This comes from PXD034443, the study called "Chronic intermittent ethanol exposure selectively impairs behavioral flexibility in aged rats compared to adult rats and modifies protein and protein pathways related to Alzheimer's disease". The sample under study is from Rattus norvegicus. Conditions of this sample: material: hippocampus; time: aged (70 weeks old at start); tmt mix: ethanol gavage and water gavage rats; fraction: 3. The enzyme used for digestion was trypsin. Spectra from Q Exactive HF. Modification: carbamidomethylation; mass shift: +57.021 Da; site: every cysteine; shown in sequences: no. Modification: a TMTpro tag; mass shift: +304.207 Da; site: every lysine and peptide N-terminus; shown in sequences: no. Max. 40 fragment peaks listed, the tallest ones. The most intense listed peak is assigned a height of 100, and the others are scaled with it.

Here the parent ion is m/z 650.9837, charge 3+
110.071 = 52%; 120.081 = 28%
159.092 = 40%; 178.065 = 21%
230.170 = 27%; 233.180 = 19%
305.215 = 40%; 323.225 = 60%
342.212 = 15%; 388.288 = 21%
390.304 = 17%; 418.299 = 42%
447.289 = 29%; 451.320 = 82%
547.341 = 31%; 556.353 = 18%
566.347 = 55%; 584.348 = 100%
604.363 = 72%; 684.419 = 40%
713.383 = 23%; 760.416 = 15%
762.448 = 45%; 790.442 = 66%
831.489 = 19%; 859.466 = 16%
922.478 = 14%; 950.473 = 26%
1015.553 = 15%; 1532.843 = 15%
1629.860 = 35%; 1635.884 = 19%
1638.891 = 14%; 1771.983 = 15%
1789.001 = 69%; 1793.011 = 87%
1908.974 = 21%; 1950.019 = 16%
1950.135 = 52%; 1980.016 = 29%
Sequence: LEGWCCQM[Oxidation]DK (99%)
Mass error: -0.1 ppm | Bonds covered: 8 of 9 | Order not shown by the fragments: C6-Q7
Peak labels: 159.09 [imm W] | 305.22 [intact tag] | 390.30 [a1] | 418.30 [b1] | 451.32 [y1] | 547.34 [b2] | 566.35 [y2] | 604.36 [b3] | 713.38 [y3] | 762.45 [a4] | 790.44 [b4] | 922.48 [a5] | 950.47 [b5]